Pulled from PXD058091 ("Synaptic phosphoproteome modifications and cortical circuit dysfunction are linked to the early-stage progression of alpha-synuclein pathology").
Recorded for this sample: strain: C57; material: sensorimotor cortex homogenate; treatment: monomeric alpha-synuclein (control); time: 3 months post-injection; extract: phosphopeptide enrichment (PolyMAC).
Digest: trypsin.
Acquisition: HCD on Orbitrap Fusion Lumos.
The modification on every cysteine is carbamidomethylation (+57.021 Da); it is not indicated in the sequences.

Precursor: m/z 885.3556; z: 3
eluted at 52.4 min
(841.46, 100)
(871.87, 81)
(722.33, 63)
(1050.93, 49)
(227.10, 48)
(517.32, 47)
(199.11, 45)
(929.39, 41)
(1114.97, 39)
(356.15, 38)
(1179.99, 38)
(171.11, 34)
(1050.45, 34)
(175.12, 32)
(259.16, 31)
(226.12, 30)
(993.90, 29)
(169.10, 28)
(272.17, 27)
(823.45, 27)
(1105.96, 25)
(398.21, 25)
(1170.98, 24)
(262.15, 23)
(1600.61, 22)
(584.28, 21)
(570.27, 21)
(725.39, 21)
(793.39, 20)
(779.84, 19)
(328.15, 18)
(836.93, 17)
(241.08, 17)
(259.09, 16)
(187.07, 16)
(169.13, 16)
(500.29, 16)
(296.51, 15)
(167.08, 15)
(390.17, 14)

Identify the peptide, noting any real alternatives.
TPEELEDDS(ph)DFEQEDYDVRSR (confidence 0.99)

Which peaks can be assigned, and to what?
a2	171.11
y1	175.12
b2	199.11
int(PE)	227.10
int(EE-18)	241.08
int(EE)	259.09
y4(2+)	259.16
y2	262.15
b3	328.15
int(PEE)	356.15
y6(2+)	398.21
y4-17	500.29
y4	517.32
b5	570.27
y9(2+)	584.28
y11(2+)	722.33
y12(2+)	779.84
y14-98(2+)	871.87
b8	929.39
y16-98(2+)	993.90
y17-98(2+)	1050.45
y18-98(2+)	1114.97

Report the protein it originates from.
Catenin alpha-2 (Ctnna2, Q61301), residues 632 to 652.